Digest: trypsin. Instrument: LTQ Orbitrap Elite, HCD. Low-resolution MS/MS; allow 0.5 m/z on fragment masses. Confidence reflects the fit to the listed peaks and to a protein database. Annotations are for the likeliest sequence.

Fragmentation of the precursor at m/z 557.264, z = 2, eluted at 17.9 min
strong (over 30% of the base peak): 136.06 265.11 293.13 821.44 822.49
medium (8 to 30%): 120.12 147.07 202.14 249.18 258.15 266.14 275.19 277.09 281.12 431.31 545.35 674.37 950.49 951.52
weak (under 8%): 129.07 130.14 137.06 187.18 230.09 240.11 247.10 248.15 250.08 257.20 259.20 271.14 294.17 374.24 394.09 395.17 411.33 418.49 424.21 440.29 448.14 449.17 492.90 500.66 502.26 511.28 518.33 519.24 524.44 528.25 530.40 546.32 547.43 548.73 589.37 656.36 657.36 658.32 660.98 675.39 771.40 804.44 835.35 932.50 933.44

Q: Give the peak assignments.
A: {"821.44": "y7", "265.11": "a2", "293.13": "b2", "822.49": "y7 M+1", "950.49": "y8", "674.37": "y6", "545.35": "y5", "951.52": "y8 M+1", "275.19": "y2", "120.12": "immonium F", "147.07": "y1", "258.15": "y2-NH3", "431.31": "y4", "675.39": "y6 M+1", "932.50": "y8-H2O", "440.29": "b3", "546.32": "y5 M+1", "804.44": "y7-NH3", "656.36": "y6-H2O", "257.20": "y2-H2O", "528.25": "y5-NH3", "374.24": "y3"}

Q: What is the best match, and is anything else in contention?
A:
1) YEFENGVQK | confident, 99%

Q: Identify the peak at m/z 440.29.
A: m/z 440.29: b3, the first 3 residues (YEF), charge 1+.

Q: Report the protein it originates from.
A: cellulase (man26A, Q0PRN0, Ruminiclostridium cellulolyticum), residues 39 to 47.

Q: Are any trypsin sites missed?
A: No missed sites.